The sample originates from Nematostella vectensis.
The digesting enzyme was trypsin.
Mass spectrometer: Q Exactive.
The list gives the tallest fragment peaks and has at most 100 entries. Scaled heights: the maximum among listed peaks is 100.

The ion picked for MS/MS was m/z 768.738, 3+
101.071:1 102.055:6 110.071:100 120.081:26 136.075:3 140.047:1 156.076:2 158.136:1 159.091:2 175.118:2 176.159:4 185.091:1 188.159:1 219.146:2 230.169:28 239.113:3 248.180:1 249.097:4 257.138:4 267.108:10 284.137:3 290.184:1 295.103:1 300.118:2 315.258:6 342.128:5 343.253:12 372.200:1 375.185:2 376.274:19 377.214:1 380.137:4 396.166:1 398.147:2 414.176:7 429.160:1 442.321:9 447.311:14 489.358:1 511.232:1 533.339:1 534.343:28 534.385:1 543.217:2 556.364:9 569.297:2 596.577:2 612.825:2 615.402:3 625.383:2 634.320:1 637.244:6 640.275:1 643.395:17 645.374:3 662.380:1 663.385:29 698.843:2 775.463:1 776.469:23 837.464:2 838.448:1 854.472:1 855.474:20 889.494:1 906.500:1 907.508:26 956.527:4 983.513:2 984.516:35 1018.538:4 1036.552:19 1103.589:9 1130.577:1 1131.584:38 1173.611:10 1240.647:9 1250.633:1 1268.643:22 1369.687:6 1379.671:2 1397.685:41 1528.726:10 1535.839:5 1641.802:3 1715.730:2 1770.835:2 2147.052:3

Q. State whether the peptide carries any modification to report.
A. Modified: yes (a TMT 6/10/11-plex tag on the N-terminus and a TMT 6/10/11-plex tag on K16).

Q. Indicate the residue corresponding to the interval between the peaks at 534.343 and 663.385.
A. With a residue mass of 129.043, glutamate (E) matches the gap of 129.042.

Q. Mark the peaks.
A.
m/z 376.274: y1
m/z 447.311: y2
m/z 534.343: y3
m/z 663.385: y4
m/z 776.469: y5
m/z 907.508: y6
m/z 1036.552: y7
m/z 1173.611: y8
m/z 343.253: b1
m/z 442.321: b2
m/z 556.364: b3
m/z 643.395: b4
m/z 855.474: b6
m/z 984.516: b7
m/z 1131.584: b8
m/z 1268.643: b9
m/z 1397.685: b10
m/z 1528.726: b11
m/z 1641.802: b12
m/z 645.374: y4-H2O
m/z 889.494: y6-H2O
m/z 1018.538: y7-H2O
m/z 625.383: b4-H2O
m/z 837.464: b6-H2O
m/z 838.448: b6-NH3
m/z 1250.633: b9-H2O
m/z 1379.671: b10-H2O
m/z 315.258: a1
m/z 615.402: a4
m/z 956.527: a7
m/z 1103.589: a8
m/z 1240.647: a9
m/z 1369.687: a10
m/z 185.091: int(SP)
m/z 239.113: int(HE-CO)
m/z 249.097: int(HE-H2O)
m/z 267.108: int(HE)
m/z 300.118: int(SPD)
m/z 342.128: int(PDE)
m/z 380.137: int(HEM-H2O)
m/z 396.166: int(EFH-H2O)
m/z 398.147: int(HEM)
m/z 414.176: int(EFH)
m/z 429.160: int(SPDE)
m/z 511.232: int(HEML)
m/z 543.217: int(EFHE)
m/z 102.055: imm E
m/z 110.071: imm H
m/z 120.081: imm F
m/z 230.169: intact tag

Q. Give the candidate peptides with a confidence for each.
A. (tmt)-IVNSPDEFHEMLESAK(tmt)
Confidence: 0.99

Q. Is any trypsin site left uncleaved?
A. No site was missed.

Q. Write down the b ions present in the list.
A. b1, b2, b3, b4, b6, b7, b8, b9, b10, b11 and b12.

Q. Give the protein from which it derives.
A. Methylcrotonoyl-CoA carboxylase subunit alpha, mitochondrial (NEMVEDRAFT_v1g162924, A7RUP0), residues 203 to 218; it is shared, with other genes numbering 1.

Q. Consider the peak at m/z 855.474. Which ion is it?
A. The ion b6 accounts for m/z 855.474: the first 6 residues (IVNSPD), charge 1+.